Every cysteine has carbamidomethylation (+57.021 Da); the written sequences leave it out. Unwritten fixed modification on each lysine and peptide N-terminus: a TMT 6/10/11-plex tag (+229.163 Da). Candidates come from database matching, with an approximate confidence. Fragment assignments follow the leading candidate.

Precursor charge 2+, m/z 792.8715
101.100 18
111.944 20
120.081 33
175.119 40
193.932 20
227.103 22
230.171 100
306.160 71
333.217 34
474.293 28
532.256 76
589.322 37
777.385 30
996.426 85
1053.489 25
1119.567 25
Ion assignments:
175.119: y1
306.160: y2
532.256: y4
996.426: y8
474.293: b2
589.322: b3
777.385: b5
1053.489: b7
333.217: a1
227.103: EP internal
120.081: F immonium
230.171: whole tag
Proposed peptide: MLDMGFEPEMR
Confidence in the match: confident, 99%
Formula: C65[13C]4H110N15[15N]O20S3; Calculated mass: 1583.7349 Da; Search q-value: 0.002; From protein: Probable ATP-dependent RNA helicase DDX4 isoform X1 (ddx4, A0AC58GIH0); Residues: 520-530; Protein's organism: Danio rerio; Measured neutral mass: 1583.728 Da; Residues the ladder does not order: M1-L2, M4-G5, F6-E7, P8-E9

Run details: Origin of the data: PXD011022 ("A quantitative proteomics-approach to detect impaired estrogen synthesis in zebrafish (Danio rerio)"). This one is from Danio rerio. Experimental condition: material: testis; time: 21 days exposure. Protease: trypsin. Mass spectrometer used: Q Exactive.